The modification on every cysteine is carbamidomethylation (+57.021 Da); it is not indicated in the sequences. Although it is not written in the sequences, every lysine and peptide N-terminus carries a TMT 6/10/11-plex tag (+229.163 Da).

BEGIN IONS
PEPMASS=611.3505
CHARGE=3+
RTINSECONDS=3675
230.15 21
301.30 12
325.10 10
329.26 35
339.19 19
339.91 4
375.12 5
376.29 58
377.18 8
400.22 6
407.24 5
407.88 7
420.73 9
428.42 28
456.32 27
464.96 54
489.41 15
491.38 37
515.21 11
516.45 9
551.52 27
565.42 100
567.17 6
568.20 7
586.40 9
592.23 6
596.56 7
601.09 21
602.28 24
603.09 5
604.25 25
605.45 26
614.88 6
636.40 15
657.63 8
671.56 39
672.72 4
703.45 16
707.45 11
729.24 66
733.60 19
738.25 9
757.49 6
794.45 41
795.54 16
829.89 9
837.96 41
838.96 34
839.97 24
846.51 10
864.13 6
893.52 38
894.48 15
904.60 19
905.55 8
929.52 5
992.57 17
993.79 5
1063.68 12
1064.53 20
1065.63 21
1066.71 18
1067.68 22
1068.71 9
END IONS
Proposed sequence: VDLGGFAGLFDLK with a sodium ion in place of a proton (+21.982 Da) (unlocalised), strong, 90%
Labelled peaks:
* 376.29 = y1 +K
* 489.41 = y2 +L
* 604.25 = y3 +D
* 992.57 = y7
* 329.26 = b1 +V
* 636.40 = b4 +D[+21.9819]LG
* 420.73 = b6²⁺ +GF
* 456.32 = b7²⁺ +A
* 614.88 = b10²⁺ +GLF
* 729.24 = b12²⁺ +DL
* 586.40 = y3-H2O
* 846.51 = y5-H2O
* 301.30 = a1
* 605.45 = prec-H2O³⁺
* 377.18 = y1 M+1

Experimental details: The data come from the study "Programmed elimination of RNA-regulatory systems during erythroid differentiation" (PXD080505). Organisms in this study: Homo sapiens and Mus musculus. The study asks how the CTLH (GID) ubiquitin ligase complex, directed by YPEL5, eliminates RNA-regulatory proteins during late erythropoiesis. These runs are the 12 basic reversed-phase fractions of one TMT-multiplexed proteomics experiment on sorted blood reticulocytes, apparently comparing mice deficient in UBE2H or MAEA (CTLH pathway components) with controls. Experimental condition: material: sorted blood reticulocytes; method: TMT multiplexed, SPS-MS3 with FAIMS; fraction: BPRP fraction 11. The protein sample was treated with trypsin for digestion. Ion dissociation was performed by CID. The fragment scans are low resolution (about ±0.5 m/z).